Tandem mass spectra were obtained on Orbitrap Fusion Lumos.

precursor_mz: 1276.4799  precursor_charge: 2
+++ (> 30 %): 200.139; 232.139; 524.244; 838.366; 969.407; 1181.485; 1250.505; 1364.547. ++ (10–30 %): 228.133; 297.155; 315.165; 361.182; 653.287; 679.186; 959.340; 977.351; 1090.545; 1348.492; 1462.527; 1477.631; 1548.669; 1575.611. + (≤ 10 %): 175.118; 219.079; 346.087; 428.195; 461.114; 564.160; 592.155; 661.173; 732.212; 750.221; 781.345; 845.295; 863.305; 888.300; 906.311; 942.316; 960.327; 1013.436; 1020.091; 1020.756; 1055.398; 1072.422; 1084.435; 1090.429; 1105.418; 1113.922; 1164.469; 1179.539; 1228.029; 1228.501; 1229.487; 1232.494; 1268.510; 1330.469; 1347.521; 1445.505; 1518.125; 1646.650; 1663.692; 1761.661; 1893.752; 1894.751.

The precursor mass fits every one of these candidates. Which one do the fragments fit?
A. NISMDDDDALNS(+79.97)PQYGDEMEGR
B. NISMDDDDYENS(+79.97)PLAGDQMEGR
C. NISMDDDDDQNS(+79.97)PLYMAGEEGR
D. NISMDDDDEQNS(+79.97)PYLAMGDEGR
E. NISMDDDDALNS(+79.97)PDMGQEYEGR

The answer is E. Matching b and y ions: 15 for A, 8 for B, 8 for C, 8 for D and 20 for E.

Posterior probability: 0.99
Peak annotations:
m/z 1181.485: y(10)
m/z 1364.547: y(12)-H3PO4
m/z 838.366: y(7)
m/z 969.407: y(8)
m/z 1250.505: y(11)-H3PO4
m/z 200.139: a(2)
m/z 232.139: y(2)
m/z 524.244: y(4)
m/z 228.133: b(2)
m/z 653.287: y(5)
m/z 1462.527: y(12)
m/z 1477.631: y(13)-H3PO4
m/z 361.182: y(3)
m/z 1348.492: y(11)
m/z 297.155: b(3)-H2O
m/z 1575.611: y(13)
m/z 977.351: b(9)
m/z 315.165: b(3)
m/z 959.340: b(9)-H2O
m/z 1548.669: y(14)-H3PO4
m/z 960.327: b(9)-NH3
m/z 781.345: y(6)
m/z 1084.435: y(9)
m/z 1646.650: y(14)
m/z 175.118: y(1)
m/z 1663.692: y(15)-H3PO4
m/z 906.311: b(8)
m/z 1445.505: y(12)-NH3
m/z 1090.429: b(10)
m/z 1894.751: y(17)-H3PO4 isotope
m/z 346.087: int(DDD)
m/z 428.195: b(4)-H2O
m/z 1164.469: y(10)-NH3
m/z 1761.661: y(15)
m/z 888.300: b(8)-H2O
m/z 1072.422: b(10)-H2O
m/z 219.079: int(SM)
m/z 1330.469: y(11)-H2O
m/z 461.114: int(DDDD)
m/z 1113.922: y(20)-H3PO4++
m/z 1893.752: y(17)-H3PO4